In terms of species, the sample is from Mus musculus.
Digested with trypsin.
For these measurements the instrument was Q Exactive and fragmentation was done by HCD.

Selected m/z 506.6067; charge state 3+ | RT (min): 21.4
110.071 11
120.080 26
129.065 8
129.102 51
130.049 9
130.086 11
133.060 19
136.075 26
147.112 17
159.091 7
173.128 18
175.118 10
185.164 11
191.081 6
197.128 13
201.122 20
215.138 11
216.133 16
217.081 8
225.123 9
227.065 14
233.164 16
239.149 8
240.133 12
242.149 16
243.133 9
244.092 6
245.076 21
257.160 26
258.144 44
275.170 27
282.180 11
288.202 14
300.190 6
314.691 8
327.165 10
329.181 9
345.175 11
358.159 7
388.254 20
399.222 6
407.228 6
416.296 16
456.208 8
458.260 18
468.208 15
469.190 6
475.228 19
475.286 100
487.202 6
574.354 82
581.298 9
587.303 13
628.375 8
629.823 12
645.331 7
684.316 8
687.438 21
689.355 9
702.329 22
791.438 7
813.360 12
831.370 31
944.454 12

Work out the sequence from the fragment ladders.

Precursor m/z 506.6067, charge 3+, neutral mass 1516.798 Da.

Series: y; read from: C-terminus; start: water plus a proton (19.018):
y1 147.112: +128.094 = K
y2 275.170: +128.058 = Q
y3 388.254: +113.084 = L/I
y4 475.286: +87.032 = S
y5 574.354: +99.068 = V
y6 687.438: +113.084 = L/I
Last y -> MH+ (whole peptide): 830.37 = a gap, left open

The b series is read from the N-terminus and starts from a proton (1.007):
b2 216.133: +215.126 = a gap (could be K + S, in either order)
b3 345.175: +129.042 = possibly E
b4 458.260: +113.085 = L/I
b5 587.303: +129.043 = E
b6 702.329: +115.026 = D
b7 831.370: +129.041 = E
b8 944.454: +113.084 = L/I

The steps fix (215.126 Da)(129.042 Da)LEDELVSLQK, where a mass stands for residues that they leave open. Leu and Ile weigh the same, so both are written L.

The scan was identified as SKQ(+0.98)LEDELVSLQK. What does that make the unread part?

- SK: calculated 215.127, observed 215.126
- Q(+0.98): calculated 129.043, observed 129.042
Its calculated mass is 1516.798 Da, and the precursor gives 1516.798.

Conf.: 99%
Fragment matches:
  475.286 y4
  574.354 y5
  129.102 y1-H2O
  258.144 y2-NH3
  831.370 b7
  275.170 y2
  257.160 y2-H2O
  702.329 b6
  687.438 y6
  245.076 internal-ED
  201.122 internal-SL
  388.254 y3
  173.128 internal-SL-CO
  458.260 b4
  147.112 y1
  242.149 internal-LQ
  216.133 b2
  227.065 internal-ED-H2O
  587.303 b5
  944.454 b8
  813.360 b7-H2O
  345.175 b3
  282.180 internal-LVS-H2O
  215.138 internal-Q(+0.98)L-CO
  130.086 y1-NH3
  327.165 b3-H2O
  243.133 internal-Q(+0.98)L
  329.181 internal-SLQ
  217.081 internal-ED-CO
  684.316 b6-H2O
  358.159 internal-LED
  300.190 internal-LVS
  487.202 internal-Q(+0.98)LED